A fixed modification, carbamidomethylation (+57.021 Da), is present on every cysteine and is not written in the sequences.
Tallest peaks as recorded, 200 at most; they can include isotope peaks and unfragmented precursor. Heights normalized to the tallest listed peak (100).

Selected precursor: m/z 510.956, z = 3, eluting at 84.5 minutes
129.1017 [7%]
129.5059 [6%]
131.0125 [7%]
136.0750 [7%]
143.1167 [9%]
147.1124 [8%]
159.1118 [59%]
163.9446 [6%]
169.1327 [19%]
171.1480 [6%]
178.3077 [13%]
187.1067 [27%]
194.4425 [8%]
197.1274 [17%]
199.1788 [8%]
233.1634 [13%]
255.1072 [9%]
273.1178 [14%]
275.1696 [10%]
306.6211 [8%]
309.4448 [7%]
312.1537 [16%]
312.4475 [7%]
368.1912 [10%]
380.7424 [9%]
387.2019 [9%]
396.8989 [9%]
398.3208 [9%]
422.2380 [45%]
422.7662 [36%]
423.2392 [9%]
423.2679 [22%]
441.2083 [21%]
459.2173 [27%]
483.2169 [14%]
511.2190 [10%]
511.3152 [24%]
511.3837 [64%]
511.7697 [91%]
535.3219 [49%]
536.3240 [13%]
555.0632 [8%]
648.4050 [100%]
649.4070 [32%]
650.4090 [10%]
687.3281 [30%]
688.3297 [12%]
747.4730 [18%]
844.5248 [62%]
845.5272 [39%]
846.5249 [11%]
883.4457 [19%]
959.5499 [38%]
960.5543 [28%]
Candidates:
  SVGNTIDPVILFQK - 99%
Matched intensity: 69% | Bond coverage: 10 of 13 | Source protein: Microtubule-associated protein 1B (MAP1B, P46821) | Protein's organism: Homo sapiens | Measured neutral mass: 1529.846 Da
Ion assignments: 147.11 = y1 | 275.17 = y2 | 422.24 = y3 | 535.32 = y4 | 648.41 = y5 | 747.47 = y6 | 844.52 = y7 | 422.77 = y7²⁺ | 959.55 = y8 | 187.11 = b2 | 459.22 = b5 | 687.33 = b7 | 883.45 = b9 | 129.10 = y1-H2O | 441.21 = b5-H2O | 159.11 = a2 | 169.13 = int. PV-CO | 197.13 = int. PV | 255.11 = int. GNT-H2O | 273.12 = int. GNT | 312.15 = int. DPV | 423.24 = y3 isotope | 423.27 = y7²⁺ isotope | 536.32 = y4 isotope | 649.41 = y5 isotope | 650.41 = y5 2nd isotope | 688.33 = b7 isotope | 845.53 = y7 isotope | 846.52 = y7 2nd isotope | 960.55 = y8 isotope

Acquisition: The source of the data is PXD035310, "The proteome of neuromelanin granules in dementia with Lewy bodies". Source organism: Homo sapiens. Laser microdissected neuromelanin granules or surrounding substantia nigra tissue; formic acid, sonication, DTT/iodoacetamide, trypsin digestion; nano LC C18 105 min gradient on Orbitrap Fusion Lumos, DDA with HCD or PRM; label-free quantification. Digestion protease: trypsin. The measurements used Orbitrap Fusion Lumos as the mass spectrometer and HCD for fragmentation.